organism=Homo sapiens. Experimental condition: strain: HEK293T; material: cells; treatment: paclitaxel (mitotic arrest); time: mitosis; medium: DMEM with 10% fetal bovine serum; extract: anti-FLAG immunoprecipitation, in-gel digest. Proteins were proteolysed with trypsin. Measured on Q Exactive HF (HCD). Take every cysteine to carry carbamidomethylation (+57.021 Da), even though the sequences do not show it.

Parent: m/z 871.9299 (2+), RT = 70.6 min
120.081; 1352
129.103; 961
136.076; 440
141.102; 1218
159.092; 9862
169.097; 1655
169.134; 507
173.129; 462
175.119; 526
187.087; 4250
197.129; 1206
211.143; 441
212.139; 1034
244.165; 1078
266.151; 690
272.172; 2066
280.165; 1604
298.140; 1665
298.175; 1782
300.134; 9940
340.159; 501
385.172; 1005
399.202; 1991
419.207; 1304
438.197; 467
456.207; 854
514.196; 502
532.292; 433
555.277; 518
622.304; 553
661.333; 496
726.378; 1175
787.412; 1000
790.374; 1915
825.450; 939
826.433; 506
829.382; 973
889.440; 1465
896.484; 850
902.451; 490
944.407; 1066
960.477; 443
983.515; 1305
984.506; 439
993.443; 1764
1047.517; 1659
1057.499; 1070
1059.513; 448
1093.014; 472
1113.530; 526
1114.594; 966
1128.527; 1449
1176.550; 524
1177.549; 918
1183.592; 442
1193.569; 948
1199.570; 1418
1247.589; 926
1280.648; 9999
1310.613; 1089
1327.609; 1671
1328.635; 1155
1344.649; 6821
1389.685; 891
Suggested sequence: [Acetyl]-AWVPAESAVEELM[Oxidation]PR - almost certain
PTMs: acetylation on the N-terminus and oxidation on M13
Molecular formula: C77H119N19O25S
Precursor mass error: +6.2 ppm
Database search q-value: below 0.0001
Peak assignments:
141.102: int(PA-CO)
159.092: W immonium
169.097: int(PA)
169.134: int(VP-CO)
175.119: y1
197.129: int(VP)
272.172: y2
298.140: int(PAE)
300.134: b2
385.172: int(PAES)
399.202: b3
419.207: y3
456.207: int(PAESA)
532.292: y4
555.277: int(PAESAV)
661.333: y5
726.378: y6-CH4SO
790.374: y6
825.450: y7-CH4SO
889.440: y7
896.484: y8-CH4SO
960.477: y8
983.515: y9-CH4SO
1047.517: y9
1176.550: y10
1183.592: y11-CH4SO
1247.589: y11
1280.648: y12-CH4SO
1327.609: y12-NH3
1344.649: y12